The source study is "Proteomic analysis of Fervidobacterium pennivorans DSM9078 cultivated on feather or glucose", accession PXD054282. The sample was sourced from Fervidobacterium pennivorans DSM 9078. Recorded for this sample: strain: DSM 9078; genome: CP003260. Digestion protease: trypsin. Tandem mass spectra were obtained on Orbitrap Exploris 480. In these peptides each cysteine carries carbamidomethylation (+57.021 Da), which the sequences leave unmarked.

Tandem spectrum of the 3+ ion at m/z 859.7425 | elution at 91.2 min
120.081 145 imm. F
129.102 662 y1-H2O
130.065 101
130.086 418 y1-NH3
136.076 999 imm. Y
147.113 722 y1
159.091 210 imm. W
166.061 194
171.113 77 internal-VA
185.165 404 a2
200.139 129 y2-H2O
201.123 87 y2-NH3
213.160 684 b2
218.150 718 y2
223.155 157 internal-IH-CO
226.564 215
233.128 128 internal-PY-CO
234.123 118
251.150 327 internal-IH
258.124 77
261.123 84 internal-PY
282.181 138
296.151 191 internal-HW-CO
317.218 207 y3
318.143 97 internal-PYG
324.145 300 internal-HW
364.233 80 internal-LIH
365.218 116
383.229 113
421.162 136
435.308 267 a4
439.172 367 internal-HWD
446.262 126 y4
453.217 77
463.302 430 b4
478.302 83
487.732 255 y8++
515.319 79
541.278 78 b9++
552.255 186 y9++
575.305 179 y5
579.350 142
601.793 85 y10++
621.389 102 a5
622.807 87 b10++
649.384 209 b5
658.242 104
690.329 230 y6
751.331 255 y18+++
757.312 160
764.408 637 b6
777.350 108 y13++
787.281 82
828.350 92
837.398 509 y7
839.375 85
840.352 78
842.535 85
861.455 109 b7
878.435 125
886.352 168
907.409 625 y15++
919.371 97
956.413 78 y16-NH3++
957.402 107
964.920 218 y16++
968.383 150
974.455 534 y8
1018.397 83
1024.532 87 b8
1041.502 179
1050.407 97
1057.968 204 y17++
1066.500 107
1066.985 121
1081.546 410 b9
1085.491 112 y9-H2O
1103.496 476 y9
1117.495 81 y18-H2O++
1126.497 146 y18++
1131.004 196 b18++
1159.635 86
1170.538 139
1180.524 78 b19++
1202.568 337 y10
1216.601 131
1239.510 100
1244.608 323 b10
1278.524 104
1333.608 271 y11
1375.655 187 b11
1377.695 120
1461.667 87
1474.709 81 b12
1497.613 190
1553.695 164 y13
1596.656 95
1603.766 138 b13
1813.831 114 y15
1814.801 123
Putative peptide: VLIHWDPYGYMVEHFDEEVAK (prob. 99%)
Explained intensity: 77% | Backbone bonds with an ion: 19 of 20 | Neutral mass: 2576.206 Da | Residues whose order the peaks leave open: V1-L2